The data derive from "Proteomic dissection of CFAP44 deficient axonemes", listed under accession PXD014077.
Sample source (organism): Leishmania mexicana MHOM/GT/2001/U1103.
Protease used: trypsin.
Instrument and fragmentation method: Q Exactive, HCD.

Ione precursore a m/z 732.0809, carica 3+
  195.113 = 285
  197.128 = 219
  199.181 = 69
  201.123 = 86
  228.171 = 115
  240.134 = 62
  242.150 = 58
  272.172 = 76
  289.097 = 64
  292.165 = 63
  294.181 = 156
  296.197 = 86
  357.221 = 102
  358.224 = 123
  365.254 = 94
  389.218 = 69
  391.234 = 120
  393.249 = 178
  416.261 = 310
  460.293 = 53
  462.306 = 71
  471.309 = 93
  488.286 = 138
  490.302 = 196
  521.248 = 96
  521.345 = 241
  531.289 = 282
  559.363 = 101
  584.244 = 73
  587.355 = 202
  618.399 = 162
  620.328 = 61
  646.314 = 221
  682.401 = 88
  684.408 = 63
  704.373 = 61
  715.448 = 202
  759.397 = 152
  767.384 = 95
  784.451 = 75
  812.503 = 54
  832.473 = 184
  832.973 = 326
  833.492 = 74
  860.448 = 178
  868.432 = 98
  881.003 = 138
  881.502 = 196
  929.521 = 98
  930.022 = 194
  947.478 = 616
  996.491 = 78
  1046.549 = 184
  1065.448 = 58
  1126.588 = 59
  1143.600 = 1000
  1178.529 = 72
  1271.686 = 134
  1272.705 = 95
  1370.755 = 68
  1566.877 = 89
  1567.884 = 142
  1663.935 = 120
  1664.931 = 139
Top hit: AAPPPPPPVVKPVSTIDDLQR (99%)
Modified residues: none | Chemical formula: C100H164N26O29 | Monoisotopic mass: 2193.2158 Da | Backbone bonds with an ion: 15 of 20 | Organism: Leishmania mexicana | Measured neutral mass: 2193.221 Da | Residues the ladder does not order: A1-P3, P8-V9, L19-R21
Peak identities:
- y10, 1143.600
- y8, 947.478
- b17^2+ M+1, 832.973
- y3, 416.261
- int(PP), 195.113
- b6, 531.289
- int(PPVVK), 521.345
- y5, 646.314
- int(PV), 197.128
- int(PPPPVV), 587.355
- y16^2+ M+1, 881.502
- int(PPPVV), 490.302
- y17^2+ M+1, 930.022
- y9, 1046.549
- b17^2+, 832.473
- y7, 860.448
- int(PPVV), 393.249
- int(PPPVVK), 618.399
- int(PPV), 294.181
- y6, 759.397
- y14 M+1, 1567.884
- b17 M+1, 1664.931
- y16^2+, 881.003
- int(PPPPV), 488.286
- y11, 1271.686
- b17, 1663.935
- int(PPPV), 391.234
- int(VK), 228.171
- y17^2+, 929.521
- y14, 1566.877
- int(PVV), 296.197
- int(PPPP), 389.218
- y12, 1370.755
- int(PPP), 292.165
- b3, 240.134
- y10-17, 1126.588
- int(LQ), 242.150